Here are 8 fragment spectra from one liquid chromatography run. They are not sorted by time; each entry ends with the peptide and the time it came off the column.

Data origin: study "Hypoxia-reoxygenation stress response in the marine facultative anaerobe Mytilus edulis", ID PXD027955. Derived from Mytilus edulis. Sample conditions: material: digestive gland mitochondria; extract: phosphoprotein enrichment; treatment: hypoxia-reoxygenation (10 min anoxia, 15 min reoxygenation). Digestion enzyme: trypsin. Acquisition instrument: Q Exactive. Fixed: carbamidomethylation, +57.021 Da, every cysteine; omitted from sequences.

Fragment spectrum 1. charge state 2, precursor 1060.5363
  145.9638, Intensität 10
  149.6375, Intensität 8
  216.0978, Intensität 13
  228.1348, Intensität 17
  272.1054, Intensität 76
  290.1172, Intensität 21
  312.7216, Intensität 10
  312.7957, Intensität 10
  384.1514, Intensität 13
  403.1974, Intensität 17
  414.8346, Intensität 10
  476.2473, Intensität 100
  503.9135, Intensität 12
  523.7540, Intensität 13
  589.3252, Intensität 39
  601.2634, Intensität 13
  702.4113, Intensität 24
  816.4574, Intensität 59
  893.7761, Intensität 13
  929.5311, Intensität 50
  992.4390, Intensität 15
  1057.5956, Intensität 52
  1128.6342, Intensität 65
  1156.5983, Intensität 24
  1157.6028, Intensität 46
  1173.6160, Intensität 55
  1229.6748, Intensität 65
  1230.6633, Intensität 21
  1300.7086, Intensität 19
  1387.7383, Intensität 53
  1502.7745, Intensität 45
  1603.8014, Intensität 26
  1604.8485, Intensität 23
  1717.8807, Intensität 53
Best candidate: ASMLNTDSATAQLNLINQSK
Conf.: 99%
Assigned peaks: y4 = 476.2473 | b3-18 = 272.1054 | y11 = 1229.6748 | y10 = 1128.6342 | y7 = 816.4574 | y16 = 1717.8807 | y13 = 1387.7383 | y9 = 1057.5956 | y8 = 929.5311 | y14 = 1502.7745 | y5 = 589.3252 | y15 = 1603.8014 | y6 = 702.4113 | b3 = 290.1172 | y12 = 1300.7086 | internal LN = 228.1348 | b4 = 403.1974 | b10 = 992.4390 | b6-17 = 601.2634 | internal NT = 216.0978
Eluted at 98.3 min

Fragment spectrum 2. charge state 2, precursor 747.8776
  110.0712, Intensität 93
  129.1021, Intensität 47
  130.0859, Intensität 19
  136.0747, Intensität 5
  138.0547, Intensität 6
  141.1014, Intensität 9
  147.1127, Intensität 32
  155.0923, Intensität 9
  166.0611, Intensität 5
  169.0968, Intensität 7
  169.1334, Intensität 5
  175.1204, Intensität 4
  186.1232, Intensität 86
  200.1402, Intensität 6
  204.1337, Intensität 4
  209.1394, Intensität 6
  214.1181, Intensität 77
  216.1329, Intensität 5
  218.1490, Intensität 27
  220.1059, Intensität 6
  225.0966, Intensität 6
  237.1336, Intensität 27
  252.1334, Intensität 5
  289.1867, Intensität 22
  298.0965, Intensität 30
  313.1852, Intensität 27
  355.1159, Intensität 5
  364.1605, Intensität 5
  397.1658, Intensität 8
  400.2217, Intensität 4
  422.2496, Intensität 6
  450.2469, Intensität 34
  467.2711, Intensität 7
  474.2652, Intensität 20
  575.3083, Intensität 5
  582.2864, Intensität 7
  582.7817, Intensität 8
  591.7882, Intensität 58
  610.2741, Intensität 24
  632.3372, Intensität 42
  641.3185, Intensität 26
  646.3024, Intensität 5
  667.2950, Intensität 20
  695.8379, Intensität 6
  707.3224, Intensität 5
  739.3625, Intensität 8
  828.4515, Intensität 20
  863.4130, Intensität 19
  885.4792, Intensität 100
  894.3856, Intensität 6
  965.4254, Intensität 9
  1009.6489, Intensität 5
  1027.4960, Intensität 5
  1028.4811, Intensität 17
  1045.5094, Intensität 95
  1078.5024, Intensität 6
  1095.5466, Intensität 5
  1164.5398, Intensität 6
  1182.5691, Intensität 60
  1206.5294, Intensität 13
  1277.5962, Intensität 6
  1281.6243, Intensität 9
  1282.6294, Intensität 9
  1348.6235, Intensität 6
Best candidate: NVVHCGPVGTGQAAK
Conf.: 99%
Assigned peaks: y10 = 885.4792 | y11 = 1045.5094 | Imm-H = 110.0712 | a2 = 186.1232 | b2 = 214.1181 | y12 = 1182.5691 | y12(2+) = 591.7882 | y1-18 = 129.1021 | y7 = 632.3372 | b4 = 450.2469 | y1 = 147.1127 | internal HC = 298.0965 | y2 = 218.1490 | b3 = 313.1852 | internal VH = 237.1336 | y13(2+) = 641.3185 | b5 = 610.2741 | y3 = 289.1867 | b6 = 667.2950 | y9 = 828.4515 | y5 = 474.2652 | y1-17 = 130.0859 | b8 = 863.4130 | y11-17 = 1028.4811 | y13 iso1 = 1282.6294 | y13 = 1281.6243 | parent-17(2+) = 739.3625 | internal VHC = 397.1658 | y12-18(2+) = 582.7817 | a4 = 422.2496 | y12-18 = 1164.5398 | b11 = 1078.5024 | internal VH-28 = 209.1394 | b14 = 1348.6235 | b13 = 1277.5962 | y2-18 = 200.1402 | internal HCG = 355.1159 | y6 = 575.3083 | y11-18 = 1027.4960 | y4-17 = 400.2217
Eluted at 19.9 min

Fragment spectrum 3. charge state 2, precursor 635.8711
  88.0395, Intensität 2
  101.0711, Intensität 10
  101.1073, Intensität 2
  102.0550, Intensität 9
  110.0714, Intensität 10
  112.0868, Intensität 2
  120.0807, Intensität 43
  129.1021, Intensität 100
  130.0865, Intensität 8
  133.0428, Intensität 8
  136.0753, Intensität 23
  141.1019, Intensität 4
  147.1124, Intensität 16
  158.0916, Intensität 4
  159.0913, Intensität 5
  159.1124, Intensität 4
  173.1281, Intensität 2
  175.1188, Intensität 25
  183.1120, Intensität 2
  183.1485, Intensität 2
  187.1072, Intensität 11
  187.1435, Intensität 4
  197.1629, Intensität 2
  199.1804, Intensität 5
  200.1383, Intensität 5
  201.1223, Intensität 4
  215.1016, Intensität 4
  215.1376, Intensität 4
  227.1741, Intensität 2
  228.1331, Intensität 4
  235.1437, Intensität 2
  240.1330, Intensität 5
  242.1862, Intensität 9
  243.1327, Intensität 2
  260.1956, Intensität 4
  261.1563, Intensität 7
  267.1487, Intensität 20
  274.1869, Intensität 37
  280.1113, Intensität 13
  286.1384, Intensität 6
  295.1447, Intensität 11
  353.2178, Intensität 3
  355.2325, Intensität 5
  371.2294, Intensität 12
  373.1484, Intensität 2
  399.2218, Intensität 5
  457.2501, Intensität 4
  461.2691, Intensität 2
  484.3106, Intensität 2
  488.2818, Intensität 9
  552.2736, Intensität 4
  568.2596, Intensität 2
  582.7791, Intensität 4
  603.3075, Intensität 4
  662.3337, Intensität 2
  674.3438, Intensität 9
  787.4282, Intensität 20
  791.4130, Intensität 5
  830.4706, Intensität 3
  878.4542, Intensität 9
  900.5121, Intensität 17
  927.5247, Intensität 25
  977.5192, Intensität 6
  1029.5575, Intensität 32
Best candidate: IKEILADVDVR
Conf.: 99%
Assigned peaks: y2 = 274.1869 | y9 = 1029.5575 | y1 = 175.1188 | y7 = 787.4282 | y8 = 900.5121 | b3 = 371.2294 | y6 = 674.3438 | Imm-E = 102.0550 | y4 = 488.2818 | b2 = 242.1862 | internal ADV = 286.1384 | internal LADV = 399.2218 | y5 = 603.3075 | y1-17 = 158.0916 | b3-18 = 353.2178 | b4 = 484.3106 | Imm-K = 101.1073 | Imm-D = 88.0395 | Imm-R-17 = 112.0868
Eluted at 71.3 min

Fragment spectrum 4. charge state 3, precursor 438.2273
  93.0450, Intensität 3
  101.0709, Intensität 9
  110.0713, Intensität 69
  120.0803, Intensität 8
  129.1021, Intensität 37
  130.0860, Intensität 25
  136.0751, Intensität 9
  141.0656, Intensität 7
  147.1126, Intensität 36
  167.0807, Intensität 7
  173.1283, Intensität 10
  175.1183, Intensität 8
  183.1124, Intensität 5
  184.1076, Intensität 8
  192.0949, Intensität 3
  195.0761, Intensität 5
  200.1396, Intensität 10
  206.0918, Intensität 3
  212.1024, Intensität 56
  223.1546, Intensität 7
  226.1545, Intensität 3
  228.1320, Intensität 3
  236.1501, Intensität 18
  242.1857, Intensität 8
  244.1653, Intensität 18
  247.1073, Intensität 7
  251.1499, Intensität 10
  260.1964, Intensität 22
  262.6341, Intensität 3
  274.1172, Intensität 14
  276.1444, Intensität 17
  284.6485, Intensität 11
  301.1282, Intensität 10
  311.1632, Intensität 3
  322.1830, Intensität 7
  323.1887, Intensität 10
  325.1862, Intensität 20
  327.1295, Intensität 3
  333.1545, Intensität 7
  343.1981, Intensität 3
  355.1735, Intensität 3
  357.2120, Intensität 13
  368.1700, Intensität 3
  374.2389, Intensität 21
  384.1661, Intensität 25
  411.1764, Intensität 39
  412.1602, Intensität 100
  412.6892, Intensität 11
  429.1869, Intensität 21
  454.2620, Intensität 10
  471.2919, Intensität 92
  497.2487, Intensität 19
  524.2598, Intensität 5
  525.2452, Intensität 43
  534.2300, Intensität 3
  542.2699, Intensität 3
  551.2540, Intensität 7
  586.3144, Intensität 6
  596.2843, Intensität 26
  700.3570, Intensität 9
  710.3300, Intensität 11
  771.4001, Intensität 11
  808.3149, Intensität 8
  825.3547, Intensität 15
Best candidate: QYHLANDPNLK
Conf.: 99%
Assigned peaks: b3-17 = 412.1602 | y4 = 471.2919 | Imm-H = 110.0713 | internal PN = 212.1024 | b4-17 = 525.2452 | b3-18 = 411.1764 | y1-18 = 129.1021 | y1 = 147.1126 | b5-17 = 596.2843 | y1-17 = 130.0860 | y2 = 260.1964 | y3 = 374.2389 | b3 = 429.1869 | internal PNL = 325.1862 | y4(2+) = 236.1501 | b7-17 = 825.3547 | b2-18 = 274.1172 | y3-17 = 357.2120 | b6-17 = 710.3300 | y7 = 771.4001 | b7-18(2+) = 412.6892 | internal HL = 251.1499 | internal YH = 301.1282 | internal NL-28 = 200.1396 | y4-17 = 454.2620 | Imm-Y = 136.0751 | y6 = 700.3570 | a1 = 101.0709 | internal PN-28 = 184.1076 | y2-18 = 242.1857 | internal HL-28 = 223.1546 | y5 = 586.3144 | b4-18 = 524.2598 | internal NDP = 327.1295 | b4 = 542.2699 | b4-18(2+) = 262.6341 | b6-18(2+) = 355.1735 | b3-18(2+) = 206.0918 | internal NL = 228.1320
Eluted at 37.6 min

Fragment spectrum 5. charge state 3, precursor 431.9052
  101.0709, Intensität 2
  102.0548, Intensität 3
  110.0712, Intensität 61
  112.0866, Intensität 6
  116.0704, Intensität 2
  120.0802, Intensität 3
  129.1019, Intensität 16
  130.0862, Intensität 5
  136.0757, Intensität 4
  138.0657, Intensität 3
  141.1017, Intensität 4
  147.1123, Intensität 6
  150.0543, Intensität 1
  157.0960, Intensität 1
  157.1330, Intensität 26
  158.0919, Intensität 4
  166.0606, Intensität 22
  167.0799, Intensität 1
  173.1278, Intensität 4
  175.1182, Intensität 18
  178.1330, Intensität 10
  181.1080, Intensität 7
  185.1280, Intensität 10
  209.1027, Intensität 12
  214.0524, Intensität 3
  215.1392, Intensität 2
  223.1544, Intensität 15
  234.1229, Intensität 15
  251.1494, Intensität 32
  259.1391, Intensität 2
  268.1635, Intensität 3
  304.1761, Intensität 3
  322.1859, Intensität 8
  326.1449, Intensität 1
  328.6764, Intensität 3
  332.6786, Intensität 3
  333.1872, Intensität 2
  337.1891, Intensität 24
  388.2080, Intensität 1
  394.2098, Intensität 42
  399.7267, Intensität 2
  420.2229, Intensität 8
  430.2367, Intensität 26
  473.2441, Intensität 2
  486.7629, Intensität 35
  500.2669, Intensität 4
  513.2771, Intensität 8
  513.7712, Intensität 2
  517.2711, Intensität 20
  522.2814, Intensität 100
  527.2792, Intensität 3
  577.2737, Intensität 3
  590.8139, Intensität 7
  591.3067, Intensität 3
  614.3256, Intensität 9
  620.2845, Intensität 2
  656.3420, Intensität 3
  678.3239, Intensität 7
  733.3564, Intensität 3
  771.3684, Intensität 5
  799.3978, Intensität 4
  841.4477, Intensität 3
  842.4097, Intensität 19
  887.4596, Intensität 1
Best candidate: LHAIADRPSGTR
Conf.: 99%
Assigned peaks: y10(2+) = 522.2814 | Imm-H = 110.0712 | y11(3+) = 394.2098 | y9(2+) = 486.7629 | b2 = 251.1494 | internal AI-28 = 157.1330 | y6(2+) = 337.1891 | y5 = 517.2711 | y8-17 = 842.4097 | y1 = 175.1182 | a2 = 223.1544 | internal HA = 209.1027 | internal AI = 185.1280 | y4 = 420.2229 | b3 = 322.1859 | y10-18(2+) = 513.2771 | internal HA-28 = 181.1080 | y11(2+) = 590.8139 | Imm-R-17 = 112.0866 | y7-17 = 771.3684 | y1-17 = 158.0919 | y6-17 = 656.3420 | b3-18 = 304.1761 | y6-17(2+) = 328.6764 | y5(2+) = 259.1391 | y3 = 333.1872 | y10-17(2+) = 513.7712
Eluted at 17.2 min

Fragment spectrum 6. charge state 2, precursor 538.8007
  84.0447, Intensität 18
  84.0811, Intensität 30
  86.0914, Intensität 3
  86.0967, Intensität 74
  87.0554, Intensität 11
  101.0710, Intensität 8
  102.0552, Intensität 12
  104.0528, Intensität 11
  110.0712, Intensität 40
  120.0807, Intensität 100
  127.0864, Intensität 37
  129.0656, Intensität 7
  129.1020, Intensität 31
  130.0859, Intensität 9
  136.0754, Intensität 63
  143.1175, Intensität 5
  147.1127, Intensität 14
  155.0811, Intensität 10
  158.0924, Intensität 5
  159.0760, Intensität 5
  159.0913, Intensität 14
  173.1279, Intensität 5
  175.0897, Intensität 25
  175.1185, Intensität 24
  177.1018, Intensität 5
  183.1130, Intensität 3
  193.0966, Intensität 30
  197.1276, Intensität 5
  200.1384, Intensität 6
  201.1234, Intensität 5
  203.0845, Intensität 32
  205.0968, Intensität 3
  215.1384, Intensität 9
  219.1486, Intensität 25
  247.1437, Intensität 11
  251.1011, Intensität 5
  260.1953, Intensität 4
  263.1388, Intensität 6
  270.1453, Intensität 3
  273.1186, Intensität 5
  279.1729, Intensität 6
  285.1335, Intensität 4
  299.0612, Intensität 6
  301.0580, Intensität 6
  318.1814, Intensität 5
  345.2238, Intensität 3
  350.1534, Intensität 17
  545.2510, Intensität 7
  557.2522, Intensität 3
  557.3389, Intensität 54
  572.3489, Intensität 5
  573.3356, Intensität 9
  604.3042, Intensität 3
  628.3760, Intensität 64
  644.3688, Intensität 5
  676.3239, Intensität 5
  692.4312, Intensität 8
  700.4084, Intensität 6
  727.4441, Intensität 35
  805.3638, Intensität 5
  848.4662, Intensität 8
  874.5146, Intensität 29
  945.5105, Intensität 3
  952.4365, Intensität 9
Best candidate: AMFVAPTALR
Conf.: 99%
Assigned peaks: Imm-F = 120.0807 | Imm-L/I = 86.0967 | y6 = 628.3760 | y5 = 557.3389 | y7 = 727.4441 | b2 = 203.0845 | y8 = 874.5146 | internal FV-28 = 219.1486 | a2 = 175.0897 | y1 = 175.1185 | b3 = 350.1534 | Imm-M = 104.0528 | internal FV = 247.1437 | y5(2+) = 279.1729 | y1-17 = 158.0924 | internal FVA = 318.1814 | internal APT = 270.1453
Eluted at 78.1 min

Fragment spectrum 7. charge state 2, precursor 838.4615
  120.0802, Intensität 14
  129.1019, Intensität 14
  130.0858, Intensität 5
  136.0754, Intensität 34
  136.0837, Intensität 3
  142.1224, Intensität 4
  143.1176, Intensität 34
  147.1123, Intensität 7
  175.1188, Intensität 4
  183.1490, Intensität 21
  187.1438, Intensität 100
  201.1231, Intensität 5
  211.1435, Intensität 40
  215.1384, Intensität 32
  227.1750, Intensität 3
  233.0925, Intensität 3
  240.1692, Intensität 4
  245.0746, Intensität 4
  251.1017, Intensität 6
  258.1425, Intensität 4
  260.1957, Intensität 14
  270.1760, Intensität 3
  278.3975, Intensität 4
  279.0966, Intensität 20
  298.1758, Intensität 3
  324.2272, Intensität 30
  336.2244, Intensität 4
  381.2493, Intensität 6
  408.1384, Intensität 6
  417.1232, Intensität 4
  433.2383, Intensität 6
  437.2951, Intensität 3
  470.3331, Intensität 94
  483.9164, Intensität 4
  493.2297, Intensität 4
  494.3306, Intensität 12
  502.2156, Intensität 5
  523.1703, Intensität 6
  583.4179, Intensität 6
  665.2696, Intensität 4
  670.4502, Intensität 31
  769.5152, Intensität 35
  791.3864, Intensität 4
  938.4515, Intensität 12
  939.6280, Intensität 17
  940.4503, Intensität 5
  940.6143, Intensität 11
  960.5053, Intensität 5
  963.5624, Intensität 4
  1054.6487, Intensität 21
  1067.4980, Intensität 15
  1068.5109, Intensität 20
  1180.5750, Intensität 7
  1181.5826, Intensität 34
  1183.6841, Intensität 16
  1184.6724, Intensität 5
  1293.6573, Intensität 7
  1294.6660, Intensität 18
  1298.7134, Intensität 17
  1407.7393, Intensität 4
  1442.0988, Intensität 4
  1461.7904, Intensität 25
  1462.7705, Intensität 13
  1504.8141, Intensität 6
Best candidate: TIYDEDGLVSLPLIK
Conf.: 99%
Assigned peaks: a2 = 187.1438 | y4 = 470.3331 | internal LP = 211.1435 | y7 = 769.5152 | Imm-Y = 136.0754 | b2 = 215.1384 | y6 = 670.4502 | internal LPL = 324.2272 | y13 = 1461.7904 | internal LP-28 = 183.1490 | y10 = 1054.6487 | internal YD = 279.0966 | y9 = 939.6280 | y12 = 1298.7134 | y11 = 1183.6841 | y2 = 260.1957 | y1-18 = 129.1019 | y1 = 147.1123 | y5 = 583.4179 | internal YD-28 = 251.1017 | internal YDE = 408.1384 | internal SL = 201.1231 | y1-17 = 130.0858 | internal DEDG = 417.1232 | b4 = 493.2297 | internal DE = 245.0746 | internal LI = 227.1750 | internal SLP = 298.1758
Eluted at 130.6 min

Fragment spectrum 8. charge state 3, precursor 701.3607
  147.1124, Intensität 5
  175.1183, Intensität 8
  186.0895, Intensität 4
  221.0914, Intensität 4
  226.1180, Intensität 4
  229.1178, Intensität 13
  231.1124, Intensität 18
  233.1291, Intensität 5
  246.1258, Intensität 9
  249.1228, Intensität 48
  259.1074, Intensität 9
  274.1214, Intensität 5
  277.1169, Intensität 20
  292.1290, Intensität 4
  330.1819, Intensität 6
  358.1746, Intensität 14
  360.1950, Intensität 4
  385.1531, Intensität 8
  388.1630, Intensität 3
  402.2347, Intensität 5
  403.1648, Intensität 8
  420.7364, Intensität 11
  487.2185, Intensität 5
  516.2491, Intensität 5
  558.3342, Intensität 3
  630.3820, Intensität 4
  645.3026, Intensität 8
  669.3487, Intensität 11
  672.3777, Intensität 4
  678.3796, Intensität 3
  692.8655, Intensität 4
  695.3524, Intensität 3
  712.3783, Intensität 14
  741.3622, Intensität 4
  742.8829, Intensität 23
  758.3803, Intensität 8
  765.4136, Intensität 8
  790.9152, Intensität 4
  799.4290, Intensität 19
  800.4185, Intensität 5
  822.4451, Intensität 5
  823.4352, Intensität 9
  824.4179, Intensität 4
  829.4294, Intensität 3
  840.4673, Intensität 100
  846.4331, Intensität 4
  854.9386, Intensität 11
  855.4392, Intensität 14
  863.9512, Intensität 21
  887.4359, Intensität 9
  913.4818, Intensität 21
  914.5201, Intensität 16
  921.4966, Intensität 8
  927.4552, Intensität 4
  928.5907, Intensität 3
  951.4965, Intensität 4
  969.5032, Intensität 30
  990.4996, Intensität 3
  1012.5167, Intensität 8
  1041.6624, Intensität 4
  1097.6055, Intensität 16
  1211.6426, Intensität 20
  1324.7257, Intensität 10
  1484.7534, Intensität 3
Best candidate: EFVELCLNKEPANRPSAK
Conf.: 99%
Assigned peaks: y8 = 840.4673 | a2 = 249.1228 | y9 = 969.5032 | y13(2+) = 742.8829 | y15(2+) = 863.9512 | y16(2+) = 913.4818 | b2 = 277.1169 | y11 = 1211.6426 | y14(2+) = 799.4290 | y10 = 1097.6055 | b3-18 = 358.1746 | y15-17(2+) = 855.4392 | internal VE = 229.1178 | y8(2+) = 420.7364 | y15-18(2+) = 854.9386 | y12 = 1324.7257 | y8-17 = 823.4352 | internal LC-28 = 246.1258 | b2-18 = 259.1074 | internal ELC-18 = 385.1531 | internal ELC = 403.1648 | y1 = 147.1124 | y4 = 402.2347 | internal LC = 274.1214 | internal ELCL = 516.2491 | y8-18 = 822.4451 | b4-18 = 487.2185 | y6 = 672.3777 | y9-18 = 951.4965 | y14-17(2+) = 790.9152 | y13 = 1484.7534 | internal CLN = 388.1630 | parent-18(3+) = 695.3524 | y5 = 558.3342
Eluted at 64.4 min